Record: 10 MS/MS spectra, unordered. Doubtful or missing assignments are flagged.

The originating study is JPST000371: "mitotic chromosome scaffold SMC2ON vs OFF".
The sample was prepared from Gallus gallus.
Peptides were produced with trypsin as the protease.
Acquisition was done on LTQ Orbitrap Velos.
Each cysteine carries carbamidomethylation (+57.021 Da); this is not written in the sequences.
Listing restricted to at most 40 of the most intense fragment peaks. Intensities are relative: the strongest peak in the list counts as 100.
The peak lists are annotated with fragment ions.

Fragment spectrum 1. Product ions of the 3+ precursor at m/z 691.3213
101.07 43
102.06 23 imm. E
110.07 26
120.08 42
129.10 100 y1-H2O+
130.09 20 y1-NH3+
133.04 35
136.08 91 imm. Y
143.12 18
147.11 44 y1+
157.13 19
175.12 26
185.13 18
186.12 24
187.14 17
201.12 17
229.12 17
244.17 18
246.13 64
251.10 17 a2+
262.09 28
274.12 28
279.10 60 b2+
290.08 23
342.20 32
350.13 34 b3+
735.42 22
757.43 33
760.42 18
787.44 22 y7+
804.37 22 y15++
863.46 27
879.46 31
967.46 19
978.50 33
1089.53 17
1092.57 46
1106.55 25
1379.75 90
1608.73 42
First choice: YDALGEDTSAEMGAENRLK selected as M+2 (90%)
Cleavages seen: 5 of 18
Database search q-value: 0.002

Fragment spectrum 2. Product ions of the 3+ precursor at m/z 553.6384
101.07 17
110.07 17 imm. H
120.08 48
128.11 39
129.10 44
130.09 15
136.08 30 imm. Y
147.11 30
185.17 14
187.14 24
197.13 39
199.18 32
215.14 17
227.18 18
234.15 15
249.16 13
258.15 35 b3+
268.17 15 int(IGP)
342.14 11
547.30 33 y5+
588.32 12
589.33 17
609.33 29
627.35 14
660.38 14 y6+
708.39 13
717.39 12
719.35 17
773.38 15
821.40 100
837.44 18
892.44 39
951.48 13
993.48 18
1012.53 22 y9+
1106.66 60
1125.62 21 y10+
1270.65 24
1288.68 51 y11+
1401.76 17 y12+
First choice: SGLIYLTNHIGPHAR[Label:13C(6)15N(4)] (85%)
Precursor mass error: +0.3 ppm
Cleavages seen: 6 of 14
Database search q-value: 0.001

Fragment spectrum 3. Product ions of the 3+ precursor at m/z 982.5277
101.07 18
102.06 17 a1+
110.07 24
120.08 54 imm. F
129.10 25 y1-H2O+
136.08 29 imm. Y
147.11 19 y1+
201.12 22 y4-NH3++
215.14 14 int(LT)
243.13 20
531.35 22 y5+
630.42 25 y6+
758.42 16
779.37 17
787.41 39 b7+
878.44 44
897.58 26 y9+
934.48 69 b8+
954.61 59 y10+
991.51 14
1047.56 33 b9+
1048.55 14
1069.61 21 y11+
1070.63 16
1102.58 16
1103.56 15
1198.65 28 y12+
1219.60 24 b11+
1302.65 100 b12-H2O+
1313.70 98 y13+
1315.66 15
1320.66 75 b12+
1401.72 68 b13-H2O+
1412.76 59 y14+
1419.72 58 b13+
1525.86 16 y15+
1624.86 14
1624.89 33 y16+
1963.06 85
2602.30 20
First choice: EGRPYAIFIGDTVLVDEDGPAVVLTAVK selected as M+1 (99%)
Cleavages seen: 15 of 27
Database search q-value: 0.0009

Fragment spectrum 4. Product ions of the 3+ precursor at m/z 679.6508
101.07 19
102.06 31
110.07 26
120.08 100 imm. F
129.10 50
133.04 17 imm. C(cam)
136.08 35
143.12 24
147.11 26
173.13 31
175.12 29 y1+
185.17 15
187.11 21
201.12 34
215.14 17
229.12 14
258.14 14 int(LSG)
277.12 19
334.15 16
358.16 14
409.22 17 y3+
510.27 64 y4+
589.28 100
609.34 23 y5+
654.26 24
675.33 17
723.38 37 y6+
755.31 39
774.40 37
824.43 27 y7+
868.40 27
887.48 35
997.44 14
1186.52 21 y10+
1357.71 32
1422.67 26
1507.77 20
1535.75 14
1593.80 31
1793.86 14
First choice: SSGTFLSGLSDCTNVTFSR selected as M+1 (90%)
Cleavages seen: 7 of 18
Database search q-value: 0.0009

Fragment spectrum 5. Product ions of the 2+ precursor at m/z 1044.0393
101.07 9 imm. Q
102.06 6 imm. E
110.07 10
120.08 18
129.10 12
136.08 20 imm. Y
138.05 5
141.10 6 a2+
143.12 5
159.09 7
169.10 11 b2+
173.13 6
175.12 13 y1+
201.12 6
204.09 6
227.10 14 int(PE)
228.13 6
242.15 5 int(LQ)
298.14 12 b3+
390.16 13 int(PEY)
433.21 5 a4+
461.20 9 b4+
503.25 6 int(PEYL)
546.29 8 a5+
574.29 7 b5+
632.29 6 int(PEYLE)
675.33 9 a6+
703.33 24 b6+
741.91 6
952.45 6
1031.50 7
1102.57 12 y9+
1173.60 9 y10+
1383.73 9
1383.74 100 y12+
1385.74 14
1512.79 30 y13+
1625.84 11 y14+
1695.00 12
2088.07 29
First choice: APEYLEPLAALQENMQIR selected as M+1 (90%)
Cleavages seen: 8 of 17
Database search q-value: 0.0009

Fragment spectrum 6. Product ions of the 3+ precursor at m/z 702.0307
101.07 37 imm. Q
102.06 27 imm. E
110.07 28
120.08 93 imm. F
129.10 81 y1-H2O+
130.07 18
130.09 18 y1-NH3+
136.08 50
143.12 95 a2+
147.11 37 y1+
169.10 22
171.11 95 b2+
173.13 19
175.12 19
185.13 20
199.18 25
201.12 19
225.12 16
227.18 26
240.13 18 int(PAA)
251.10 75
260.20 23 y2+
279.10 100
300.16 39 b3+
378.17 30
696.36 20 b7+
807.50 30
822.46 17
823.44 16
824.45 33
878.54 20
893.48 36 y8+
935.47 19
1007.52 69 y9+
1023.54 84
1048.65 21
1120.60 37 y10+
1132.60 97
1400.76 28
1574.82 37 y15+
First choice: AVELDPAASQLNSNDAFVLK selected as M+2 (90%)
Cleavages seen: 9 of 19
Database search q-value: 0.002

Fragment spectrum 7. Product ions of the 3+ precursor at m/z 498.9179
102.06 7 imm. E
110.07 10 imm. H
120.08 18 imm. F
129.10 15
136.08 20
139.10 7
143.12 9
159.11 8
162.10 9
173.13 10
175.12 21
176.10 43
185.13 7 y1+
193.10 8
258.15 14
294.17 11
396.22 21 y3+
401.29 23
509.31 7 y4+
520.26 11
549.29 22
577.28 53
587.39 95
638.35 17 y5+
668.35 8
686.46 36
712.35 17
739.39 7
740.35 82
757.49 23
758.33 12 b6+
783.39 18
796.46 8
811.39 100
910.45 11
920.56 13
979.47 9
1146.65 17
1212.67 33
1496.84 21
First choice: FLHDNMVEIPNR[Label:13C(6)15N(4)] (90%)
Precursor mass error: -0.4 ppm
Cleavages seen: 5 of 11
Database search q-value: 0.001

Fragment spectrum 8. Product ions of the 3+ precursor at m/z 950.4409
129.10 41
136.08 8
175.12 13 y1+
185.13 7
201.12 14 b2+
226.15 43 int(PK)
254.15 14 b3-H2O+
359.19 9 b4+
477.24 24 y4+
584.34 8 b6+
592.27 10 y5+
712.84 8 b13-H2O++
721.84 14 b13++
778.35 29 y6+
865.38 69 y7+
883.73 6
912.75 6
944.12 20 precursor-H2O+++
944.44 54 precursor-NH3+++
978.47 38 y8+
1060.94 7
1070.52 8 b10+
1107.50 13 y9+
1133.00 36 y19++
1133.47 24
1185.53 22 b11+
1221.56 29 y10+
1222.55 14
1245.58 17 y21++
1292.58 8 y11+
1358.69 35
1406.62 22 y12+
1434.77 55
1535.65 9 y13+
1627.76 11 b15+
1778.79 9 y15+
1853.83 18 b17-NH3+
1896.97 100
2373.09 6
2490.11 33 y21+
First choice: LSASPKPEMEDKENANELSWDQSSR selected as M+1 (99%)
Cleavages seen: 16 of 24
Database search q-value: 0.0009

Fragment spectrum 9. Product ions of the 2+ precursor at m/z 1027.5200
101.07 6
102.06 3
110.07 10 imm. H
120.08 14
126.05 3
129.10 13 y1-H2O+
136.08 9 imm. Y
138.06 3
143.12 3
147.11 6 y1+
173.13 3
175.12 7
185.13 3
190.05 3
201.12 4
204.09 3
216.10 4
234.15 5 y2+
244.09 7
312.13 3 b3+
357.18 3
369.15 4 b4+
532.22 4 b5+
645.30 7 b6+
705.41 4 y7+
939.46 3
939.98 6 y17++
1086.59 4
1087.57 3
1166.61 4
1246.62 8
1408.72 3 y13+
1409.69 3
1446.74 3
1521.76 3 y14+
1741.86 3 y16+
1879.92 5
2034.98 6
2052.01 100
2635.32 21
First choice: SSHGYLCDVTN[Deamidated]IASSLLSK selected as M+1 (70%) or SSHGYLCDVTNIASSLLSK selected as M+2 (20%)

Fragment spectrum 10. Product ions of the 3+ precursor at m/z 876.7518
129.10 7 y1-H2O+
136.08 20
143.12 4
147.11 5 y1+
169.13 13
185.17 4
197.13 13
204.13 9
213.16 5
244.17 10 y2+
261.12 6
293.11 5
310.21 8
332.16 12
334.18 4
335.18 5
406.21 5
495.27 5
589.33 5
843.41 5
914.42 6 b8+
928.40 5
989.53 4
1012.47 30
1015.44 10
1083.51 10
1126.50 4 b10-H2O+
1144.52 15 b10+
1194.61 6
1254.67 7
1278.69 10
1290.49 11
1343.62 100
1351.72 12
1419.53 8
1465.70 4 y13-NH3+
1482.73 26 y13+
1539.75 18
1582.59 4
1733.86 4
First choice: KEQEQEAATEPEENGLEEEVLPK selected as M+2 (60%)